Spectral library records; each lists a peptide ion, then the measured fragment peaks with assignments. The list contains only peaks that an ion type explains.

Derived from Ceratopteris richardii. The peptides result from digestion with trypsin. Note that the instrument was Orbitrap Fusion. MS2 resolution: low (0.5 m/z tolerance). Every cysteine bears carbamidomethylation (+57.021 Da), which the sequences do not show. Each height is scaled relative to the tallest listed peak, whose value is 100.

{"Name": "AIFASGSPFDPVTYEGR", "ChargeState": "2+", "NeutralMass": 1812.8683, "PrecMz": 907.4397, "x": [1180.57, 1181.56, 1324.61, 821.46, 616.26, 634.28, 1267.57, 898.58, 815.36, 1411.65, 625.26, 741.91, 993.50, 936.47, 822.35, 1189.64, 878.53, 1325.69, 860.51, 524.23, 1083.51, 1435.68, 1412.77, 1582.74, 1290.61, 1268.64, 1482.78, 1453.81], "rel_int": [100, 33, 24, 23, 21, 18, 17, 14, 12, 12, 10, 10, 9, 8, 8, 8, 7, 6, 6, 6, 6, 5, 5, 4, 4, 4, 4, 4], "annotation": ["y10", "y10+i", "y12", "y7", "b7-H2O", "b7", "y11", "parent-H2O^2", "y15^2", "y13", "y5", "y14^2", "b10", "y8", "y7+i", "b12", "b9", "y12+i", "b9-H2O", "y4", "y9", "b14-H2O", "y13+i", "b15", "b13", "y11+i", "y14", "b14"]}
Chance of being right: 99%